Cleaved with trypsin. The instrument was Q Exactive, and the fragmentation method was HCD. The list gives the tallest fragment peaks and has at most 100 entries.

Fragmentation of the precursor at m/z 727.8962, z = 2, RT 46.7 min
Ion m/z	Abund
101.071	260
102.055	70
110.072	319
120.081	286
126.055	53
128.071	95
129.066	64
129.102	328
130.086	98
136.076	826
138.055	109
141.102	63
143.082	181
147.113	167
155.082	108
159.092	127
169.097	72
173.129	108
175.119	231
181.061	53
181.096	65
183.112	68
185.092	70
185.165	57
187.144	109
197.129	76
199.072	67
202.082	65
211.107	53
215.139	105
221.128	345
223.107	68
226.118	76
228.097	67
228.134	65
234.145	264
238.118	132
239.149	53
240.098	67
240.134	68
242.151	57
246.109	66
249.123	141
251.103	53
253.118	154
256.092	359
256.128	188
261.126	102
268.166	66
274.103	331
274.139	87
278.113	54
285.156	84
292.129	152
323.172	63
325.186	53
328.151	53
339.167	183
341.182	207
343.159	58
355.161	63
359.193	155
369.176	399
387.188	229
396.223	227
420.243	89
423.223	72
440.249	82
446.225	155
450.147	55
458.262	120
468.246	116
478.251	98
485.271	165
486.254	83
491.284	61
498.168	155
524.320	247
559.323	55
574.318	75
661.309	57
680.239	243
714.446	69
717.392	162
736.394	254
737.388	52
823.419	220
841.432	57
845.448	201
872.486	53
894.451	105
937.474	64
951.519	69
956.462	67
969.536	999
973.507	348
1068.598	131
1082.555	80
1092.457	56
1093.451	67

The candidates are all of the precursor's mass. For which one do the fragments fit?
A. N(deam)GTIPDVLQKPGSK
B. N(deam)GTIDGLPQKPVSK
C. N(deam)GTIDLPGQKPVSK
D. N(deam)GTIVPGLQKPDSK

Option: D; peptide: N(deam)GTIVPGLQKPDSK.

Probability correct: 98%
Peak assignments:
ion	m/z
y1	147.113
y2	234.145
y4	446.225
y5	574.318
y8	872.486
y9	969.536
y9++	485.271
y10	1068.598
b3	274.103
b4	387.188
b5	486.254
y1-H2O	129.102
y1-NH3	130.086
y9-H2O	951.519
b3-H2O	256.092
b4-H2O	369.176
b5-H2O	468.246
b8-NH3	736.394
a3	246.109
a4	359.193
a5	458.262
int. PGL	268.166
int. KPD	341.182
int. PGLQ	396.223
int. PGLQK	524.320
Q immonium	101.071